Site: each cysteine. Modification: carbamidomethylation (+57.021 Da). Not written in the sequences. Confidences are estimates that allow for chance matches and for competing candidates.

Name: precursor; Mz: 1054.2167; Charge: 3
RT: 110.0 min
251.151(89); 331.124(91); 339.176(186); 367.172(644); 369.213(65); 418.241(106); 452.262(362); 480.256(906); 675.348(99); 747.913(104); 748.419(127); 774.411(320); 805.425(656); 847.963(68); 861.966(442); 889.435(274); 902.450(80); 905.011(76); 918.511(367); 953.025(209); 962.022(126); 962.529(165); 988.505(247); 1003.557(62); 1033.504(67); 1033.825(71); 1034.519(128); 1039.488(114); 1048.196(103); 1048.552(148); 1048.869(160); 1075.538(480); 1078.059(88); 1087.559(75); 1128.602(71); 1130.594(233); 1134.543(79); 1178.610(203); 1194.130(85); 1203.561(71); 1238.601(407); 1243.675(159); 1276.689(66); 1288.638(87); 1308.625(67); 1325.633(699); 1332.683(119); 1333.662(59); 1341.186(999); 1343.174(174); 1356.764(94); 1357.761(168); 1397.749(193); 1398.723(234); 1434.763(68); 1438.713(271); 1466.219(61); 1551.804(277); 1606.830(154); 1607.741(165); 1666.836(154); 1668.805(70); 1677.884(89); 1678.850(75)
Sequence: SAAHLPLDRPVSLHDLLSYSVDVQEAATR
Confidence in the match: 0.99
Formula: C138H222N40O45; Theoretical neutral mass: 3159.6313 Da; Precursor error: -1.0 ppm; Explained intensity: 77%; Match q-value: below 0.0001; Protein: Bifunctional cytochrome P450/NADPH--P450 reductase (BATR1942_01195, A0ABN3Z921); Position in protein: 746-774; Species: Bacillus atrophaeus; Precursor neutral mass: 3159.628 Da
Fragment matches: 251.151 internal HL, 339.176 a4, 367.172 b4, 418.241 y4, 452.262 a5, 480.256 b5, 675.348 y6, 747.913 b14(2+), 748.419 b14(2+)+i, 774.411 y7, 805.425 b8, 861.966 b16(2+), 889.435 y8, 902.450 y16(2+), 918.511 b17(2+), 953.025 b18-H2O(2+), 962.022 b18(2+), 962.529 b18(2+)+i, 988.505 y9, 1048.552 prec-NH3(3+), 1075.538 y10, 1078.059 b20-H2O(2+), 1178.610 y21(2+), 1194.130 b22(2+), 1238.601 y11, 1325.633 y12, 1332.683 y24-NH3(2+), 1341.186 y24(2+), 1357.761 b13, 1397.749 y25(2+), 1398.723 b26-H2O(2+), 1438.713 y13, 1551.804 y14, 1666.836 y15

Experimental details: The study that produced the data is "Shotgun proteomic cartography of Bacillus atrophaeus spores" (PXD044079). The sample was taken from Bacillus atrophaeus ATCC 9372. The sample: strain: ATCC 9372; material: spores; extract: SDS-PAGE single band, trypsin digest. Cleaved with trypsin. Instrument | Q Exactive HF.